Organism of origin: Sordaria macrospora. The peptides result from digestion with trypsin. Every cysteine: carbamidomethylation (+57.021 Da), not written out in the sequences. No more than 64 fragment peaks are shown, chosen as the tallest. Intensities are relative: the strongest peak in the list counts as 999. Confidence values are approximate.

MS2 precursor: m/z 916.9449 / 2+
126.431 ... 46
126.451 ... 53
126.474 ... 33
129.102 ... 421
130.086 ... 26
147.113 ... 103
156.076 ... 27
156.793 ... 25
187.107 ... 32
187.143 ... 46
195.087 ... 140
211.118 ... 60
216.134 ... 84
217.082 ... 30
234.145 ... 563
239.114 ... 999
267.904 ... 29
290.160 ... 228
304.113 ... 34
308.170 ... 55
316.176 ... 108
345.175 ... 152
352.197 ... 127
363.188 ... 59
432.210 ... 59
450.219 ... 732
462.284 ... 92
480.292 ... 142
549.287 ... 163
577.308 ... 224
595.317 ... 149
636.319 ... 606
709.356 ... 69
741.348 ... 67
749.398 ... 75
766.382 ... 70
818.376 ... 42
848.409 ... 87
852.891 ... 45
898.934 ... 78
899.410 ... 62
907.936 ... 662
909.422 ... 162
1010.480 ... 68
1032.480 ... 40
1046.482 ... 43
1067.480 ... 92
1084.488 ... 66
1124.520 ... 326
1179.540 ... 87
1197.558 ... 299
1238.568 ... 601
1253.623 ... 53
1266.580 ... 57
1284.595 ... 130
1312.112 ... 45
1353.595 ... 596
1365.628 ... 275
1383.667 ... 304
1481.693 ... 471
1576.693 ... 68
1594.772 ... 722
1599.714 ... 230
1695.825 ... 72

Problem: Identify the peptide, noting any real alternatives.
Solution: {"HTLKDNGGTCISVSESK": 0.99}

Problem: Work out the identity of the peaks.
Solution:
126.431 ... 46 ?
126.451 ... 53 ?
126.474 ... 33 ?
129.102 ... 421 y1-H2O
130.086 ... 26 y1-NH3
147.113 ... 103 y1
156.076 ... 27 ?
156.793 ... 25 ?
187.107 ... 32 int(SV)
187.143 ... 46 ?
195.087 ... 140 ?
211.118 ... 60 a2
216.134 ... 84 y2-H2O
217.082 ... 30 int(SE)
234.145 ... 563 y2
239.114 ... 999 b2
267.904 ... 29 ?
290.160 ... 228 ?
304.113 ... 34 int(SES)
308.170 ... 55 ?
316.176 ... 108 ?
345.175 ... 152 y3-H2O
352.197 ... 127 b3
363.188 ... 59 y3
432.210 ... 59 y4-H2O
450.219 ... 732 y4
462.284 ... 92 b4-H2O
480.292 ... 142 b4
549.287 ... 163 y5
577.308 ... 224 b5-H2O
595.317 ... 149 b5
636.319 ... 606 y6
709.356 ... 69 b6
741.348 ... 67 y14 2+
749.398 ... 75 y7
766.382 ... 70 b7
818.376 ... 42 ?
848.409 ... 87 y16 2+
852.891 ... 45 ?
898.934 ... 78 ?
899.410 ... 62 ?
907.936 ... 662 precursor-H2O 2+
909.422 ... 162 y8
1010.480 ... 68 y9
1032.480 ... 40 ?
1046.482 ... 43 ?
1067.480 ... 92 ?
1084.488 ... 66 b10
1124.520 ... 326 y11
1179.540 ... 87 b11-H2O
1197.558 ... 299 b11
1238.568 ... 601 y12
1253.623 ... 53 ?
1266.580 ... 57 b12-H2O
1284.595 ... 130 b12
1312.112 ... 45 ?
1353.595 ... 596 y13
1365.628 ... 275 ?
1383.667 ... 304 b13
1481.693 ... 471 y14
1576.693 ... 68 ?
1594.772 ... 722 y15
1599.714 ... 230 ?
1695.825 ... 72 y16

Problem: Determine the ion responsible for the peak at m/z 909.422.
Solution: That's y8 at m/z 909.422, in other words the last 8 residues (CISVSESK), charge 1+.